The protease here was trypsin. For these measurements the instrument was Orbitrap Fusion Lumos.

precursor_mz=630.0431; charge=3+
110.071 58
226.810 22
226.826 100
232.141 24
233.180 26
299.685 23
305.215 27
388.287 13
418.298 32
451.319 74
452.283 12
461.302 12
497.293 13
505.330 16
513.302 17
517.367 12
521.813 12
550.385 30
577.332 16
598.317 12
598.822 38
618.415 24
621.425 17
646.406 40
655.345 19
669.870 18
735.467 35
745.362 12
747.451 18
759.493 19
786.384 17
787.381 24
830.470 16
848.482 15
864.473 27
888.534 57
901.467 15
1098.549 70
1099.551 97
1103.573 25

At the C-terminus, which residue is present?
K = lysine.

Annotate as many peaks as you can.
| m/z | ion |
|---|---|
| 110.07 | imm(H) |
| 305.22 | whole tag |
| 418.30 | b1 |
| 451.32 | y1 |
| 513.30 | b6²⁺ |
| 550.39 | y2 |
| 577.33 | b7²⁺ |
| 618.42 | a3 |
| 621.43 | y3 |
| 646.41 | b3 |
| 669.87 | b9²⁺ |
| 735.47 | y4 |
| 759.49 | b4 |
| 888.53 | b5 |

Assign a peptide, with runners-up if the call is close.
(+304.21)-LLDLEHQNAVK(+304.21)
Confidence: 99%